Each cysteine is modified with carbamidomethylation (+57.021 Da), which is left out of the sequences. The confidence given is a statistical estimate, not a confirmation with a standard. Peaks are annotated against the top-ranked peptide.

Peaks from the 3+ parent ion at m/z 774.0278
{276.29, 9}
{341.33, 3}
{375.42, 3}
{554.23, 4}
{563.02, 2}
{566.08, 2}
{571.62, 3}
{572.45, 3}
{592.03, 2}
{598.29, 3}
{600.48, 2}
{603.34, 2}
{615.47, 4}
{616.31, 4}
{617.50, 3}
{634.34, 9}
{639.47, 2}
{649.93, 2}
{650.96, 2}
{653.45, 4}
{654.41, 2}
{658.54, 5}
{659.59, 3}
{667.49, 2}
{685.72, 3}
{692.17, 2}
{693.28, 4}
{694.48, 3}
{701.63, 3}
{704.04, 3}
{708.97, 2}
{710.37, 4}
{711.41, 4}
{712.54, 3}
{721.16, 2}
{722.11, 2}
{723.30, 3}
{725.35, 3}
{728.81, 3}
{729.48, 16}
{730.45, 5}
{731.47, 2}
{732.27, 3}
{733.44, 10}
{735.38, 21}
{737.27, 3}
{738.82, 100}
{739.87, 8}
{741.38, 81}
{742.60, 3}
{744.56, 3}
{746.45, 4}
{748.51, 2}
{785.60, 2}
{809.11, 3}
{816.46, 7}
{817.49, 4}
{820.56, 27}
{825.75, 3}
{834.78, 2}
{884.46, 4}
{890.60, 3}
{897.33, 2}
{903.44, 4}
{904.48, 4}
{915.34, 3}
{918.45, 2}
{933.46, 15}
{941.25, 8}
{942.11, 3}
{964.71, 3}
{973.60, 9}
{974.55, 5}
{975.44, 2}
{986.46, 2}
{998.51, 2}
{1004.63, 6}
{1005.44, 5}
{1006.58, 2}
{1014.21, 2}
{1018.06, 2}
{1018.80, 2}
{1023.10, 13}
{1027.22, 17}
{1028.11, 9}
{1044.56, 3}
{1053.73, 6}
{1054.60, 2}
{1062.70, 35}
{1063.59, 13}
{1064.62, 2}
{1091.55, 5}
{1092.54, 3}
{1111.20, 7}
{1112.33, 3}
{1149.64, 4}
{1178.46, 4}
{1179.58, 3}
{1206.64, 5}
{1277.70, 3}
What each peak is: 276.29 y2, 653.45 y5, 741.38 y20^3+, 816.46 y6, 817.49 y6 M+1, 903.44 y7, 918.45 b9, 941.25 y16^2+, 1004.63 y8, 1023.10 b19^2+, 1027.22 y18^2+, 1062.70 y19^2+, 1091.55 y9, 1092.54 y9 M+1
Possible identities:
1) VPAGDTYTISHSSTSYVYDTR: confident
Mods: none | Intensity explained: 30% | Bond coverage: 11 of 20 | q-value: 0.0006 | Protein: Cytochrome oxidase biogenesis protein (PP_2379, Q88KB1) | Position in protein: 155-175 | Protein's organism: Pseudomonas putida | Measured neutral mass: 2319.062 Da

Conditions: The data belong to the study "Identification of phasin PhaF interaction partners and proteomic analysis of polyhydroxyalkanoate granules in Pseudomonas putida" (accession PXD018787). Species of origin: Pseudomonas putida KT2440. Recorded for this sample: strain: KT2440; material: PHA granules; medium: M63 nitrogen-limited minimal medium with 15 mM sodium octanoate; time: 24 hours; extract: sucrose gradient granule isolation. Enzyme: trypsin. Instrument: LTQ Orbitrap Velos; fragmentation: CID. Fragment m/z values are accurate only to about 0.5.